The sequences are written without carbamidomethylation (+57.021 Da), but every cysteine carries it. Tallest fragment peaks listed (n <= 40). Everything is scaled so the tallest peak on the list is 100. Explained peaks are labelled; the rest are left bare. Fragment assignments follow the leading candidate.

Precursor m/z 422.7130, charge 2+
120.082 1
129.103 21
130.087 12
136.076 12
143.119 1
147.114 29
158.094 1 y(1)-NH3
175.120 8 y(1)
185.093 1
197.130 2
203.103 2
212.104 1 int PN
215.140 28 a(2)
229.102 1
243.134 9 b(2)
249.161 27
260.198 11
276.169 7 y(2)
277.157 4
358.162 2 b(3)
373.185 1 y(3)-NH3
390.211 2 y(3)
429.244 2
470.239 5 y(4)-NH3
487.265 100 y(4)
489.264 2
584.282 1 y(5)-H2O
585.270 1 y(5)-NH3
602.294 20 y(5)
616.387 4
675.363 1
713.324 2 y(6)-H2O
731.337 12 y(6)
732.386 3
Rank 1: LEDPNTR
Certainty: firm
Modified residues: none | Chemical formula: C34H57N11O14 | Theoretical neutral mass: 843.4086 Da | Precursor error: +3.3 ppm | Backbone bonds with an ion: 6 of 6 | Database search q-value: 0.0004

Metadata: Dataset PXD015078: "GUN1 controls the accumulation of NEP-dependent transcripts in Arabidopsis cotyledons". Sample species: Arabidopsis thaliana. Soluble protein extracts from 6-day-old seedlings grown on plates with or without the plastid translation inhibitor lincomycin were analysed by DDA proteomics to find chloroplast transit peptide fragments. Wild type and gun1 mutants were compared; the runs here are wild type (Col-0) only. The sample: strain: Col-0; genotype: wild type; material: seedlings (cotyledons); treatment: none (no lincomycin); time: 6 days after sowing; extract: soluble protein fraction. Proteolysis was carried out with trypsin. The instrument used was Q Exactive.